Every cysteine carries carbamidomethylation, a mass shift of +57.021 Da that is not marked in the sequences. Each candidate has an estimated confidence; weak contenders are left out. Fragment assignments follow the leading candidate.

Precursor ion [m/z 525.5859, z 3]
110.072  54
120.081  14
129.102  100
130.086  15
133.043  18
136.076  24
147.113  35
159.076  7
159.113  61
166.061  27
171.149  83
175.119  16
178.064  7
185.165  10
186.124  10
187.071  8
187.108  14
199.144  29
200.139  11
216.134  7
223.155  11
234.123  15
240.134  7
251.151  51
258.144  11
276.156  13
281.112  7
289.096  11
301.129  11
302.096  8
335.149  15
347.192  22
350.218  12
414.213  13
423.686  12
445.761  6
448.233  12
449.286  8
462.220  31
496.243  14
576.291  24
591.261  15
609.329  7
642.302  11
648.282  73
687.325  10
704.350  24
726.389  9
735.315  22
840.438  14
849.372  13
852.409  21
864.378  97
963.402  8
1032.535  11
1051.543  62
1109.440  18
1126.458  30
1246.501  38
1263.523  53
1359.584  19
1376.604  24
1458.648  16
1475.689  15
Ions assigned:
147.113	y1+ +K
276.156	y2+ +E
347.192	y3+ +A
462.220	y4+ +D
591.261	y5+ +E
648.282	y6+ +G
735.315	y7+ +S
963.402	y9+ +NN
1126.458	y10+ +Y
1263.523	y11+ +H
1376.604	y12+ +I
199.144	b2+ +VV
449.286	b4+ +IH
726.389	b6+ +YN
840.438	b7+ +N
129.102	y1-H2O+
130.086	y1-NH3+
258.144	y2-H2O+
1109.440	y10-NH3+
1246.501	y11-NH3+
1359.584	y12-NH3+
1458.648	y13-NH3+
171.149	a2+
159.076	int. GE-CO
187.071	int. GE
223.155	int. IH-CO
251.151	int. IH
301.129	int. HY
302.096	int. GED
350.218	int. VIH
414.213	int. IHY
110.072	Imm-H
136.076	Imm-Y
Candidate: VVIHYNNSGEDAEK, probability 0.99
PTMs: none
Chemical formula: C67H103N19O25
Calculated monoisotopic mass: 1573.7372 Da
Matched intensity: 60%
From protein: Pteridine reductase (NEMVEDRAFT_v1g203195, A7RWI1)
Position in protein: 346-359
Observed mass: 1573.736 Da

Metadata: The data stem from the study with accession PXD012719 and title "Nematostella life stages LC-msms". The origin of the sample is Nematostella vectensis. Digestion: trypsin. Mass spectrometer used: Q Exactive. Peaks come from MaxQuant's processed lists, in which most multiply charged fragments are given as 1+.